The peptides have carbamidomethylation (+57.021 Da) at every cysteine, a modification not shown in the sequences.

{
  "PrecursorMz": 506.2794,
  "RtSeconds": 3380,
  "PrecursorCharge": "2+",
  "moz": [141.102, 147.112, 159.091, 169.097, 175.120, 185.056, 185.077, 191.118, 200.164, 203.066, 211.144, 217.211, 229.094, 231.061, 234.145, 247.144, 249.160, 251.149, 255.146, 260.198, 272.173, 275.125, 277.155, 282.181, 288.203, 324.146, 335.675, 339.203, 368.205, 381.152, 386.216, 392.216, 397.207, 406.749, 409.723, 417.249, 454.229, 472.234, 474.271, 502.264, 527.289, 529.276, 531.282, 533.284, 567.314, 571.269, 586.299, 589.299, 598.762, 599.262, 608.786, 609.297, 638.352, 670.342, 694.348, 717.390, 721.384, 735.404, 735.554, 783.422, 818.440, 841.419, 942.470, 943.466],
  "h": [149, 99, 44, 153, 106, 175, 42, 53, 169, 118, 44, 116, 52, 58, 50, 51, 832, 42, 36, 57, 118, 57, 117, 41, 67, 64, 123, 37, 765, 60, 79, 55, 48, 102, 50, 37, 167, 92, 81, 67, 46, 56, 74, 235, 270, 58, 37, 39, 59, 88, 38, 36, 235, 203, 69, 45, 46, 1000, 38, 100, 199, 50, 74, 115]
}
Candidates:
* YLPALGYSK	0.99
Modifications: none; Mass error: +0.6 ppm; Intensity explained: 53%; Backbone bonds with an ion: 7 of 8; Observed mass: 1010.544 Da; Order not shown by the fragments: Y1-L2
Fragment annotation: 141.10 [internal PA-CO] | 147.11 [y1+] | 169.10 [internal PA] | 211.14 [internal LP] | 234.15 [y2+] | 249.16 [a2+] | 277.16 [b2+] | 282.18 [internal LPA] | 339.20 [internal PALG] | 368.21 [y7++] | 397.21 [y3+] | 454.23 [y4+] | 502.26 [internal PALGY] | 567.31 [y5+] | 589.30 [internal PALGYS] | 638.35 [y6+] | 717.39 [y7-H2O+] | 735.40 [y7+]
Probably co-isolated: DDNNLCLHFNPR/3 at m/z 505.57, with 175.12 [y1+] | 231.06 [b2+] | 272.17 [y2+] | 386.22 [y3+] | 533.28 [y4+] | 670.34 [y5+] | 783.42 [y6+]

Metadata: Organism(s): Bos taurus. Sample conditions: material: testes parenchyma. Proteins were digested with trypsin. Instrument: Q Exactive (fragmentation by HCD).